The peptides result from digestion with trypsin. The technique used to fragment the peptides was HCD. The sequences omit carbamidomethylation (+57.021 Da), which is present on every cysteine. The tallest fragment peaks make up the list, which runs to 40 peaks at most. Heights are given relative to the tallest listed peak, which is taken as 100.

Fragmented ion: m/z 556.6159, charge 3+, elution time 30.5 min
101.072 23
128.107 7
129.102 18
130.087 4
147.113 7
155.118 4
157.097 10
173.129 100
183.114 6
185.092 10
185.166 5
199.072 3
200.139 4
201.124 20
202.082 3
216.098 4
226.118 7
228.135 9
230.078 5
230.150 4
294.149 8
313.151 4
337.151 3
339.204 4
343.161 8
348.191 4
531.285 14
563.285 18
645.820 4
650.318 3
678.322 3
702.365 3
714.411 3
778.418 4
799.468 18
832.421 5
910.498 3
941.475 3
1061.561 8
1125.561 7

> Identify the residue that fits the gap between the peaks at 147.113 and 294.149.
Subtraction gives 147.036, which matches the residue mass of methionine (M) with oxidation (147.035).

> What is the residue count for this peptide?
14 residues long.

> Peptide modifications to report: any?
Yes. To report: oxidation on M13.

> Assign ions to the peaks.
m/z 147.113: y1 +K
m/z 294.149: y2 +M(ox)
m/z 650.318: y5 +ENI
m/z 778.418: y6 +K
m/z 941.475: y7 +Y
m/z 1125.561: y9 +PS
m/z 563.285: y9^2
m/z 201.124: b2 +TV
m/z 129.102: y1-H2O
m/z 130.087: y1-NH3
m/z 230.150: y2-CH4SO
m/z 714.411: y6-CH4SO
m/z 1061.561: y9-CH4SO
m/z 531.285: y9-CH4SO^2
m/z 183.114: b2-H2O
m/z 173.129: a2
m/z 157.097: int. PS-CO
m/z 185.092: int. PS
m/z 200.139: int. IN-CO
m/z 202.082: int. ND-CO
m/z 228.135: int. IN
m/z 230.078: int. ND
m/z 343.161: int. IND

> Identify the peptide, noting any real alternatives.
TVINDPSYKENIM(ox)K (0.99)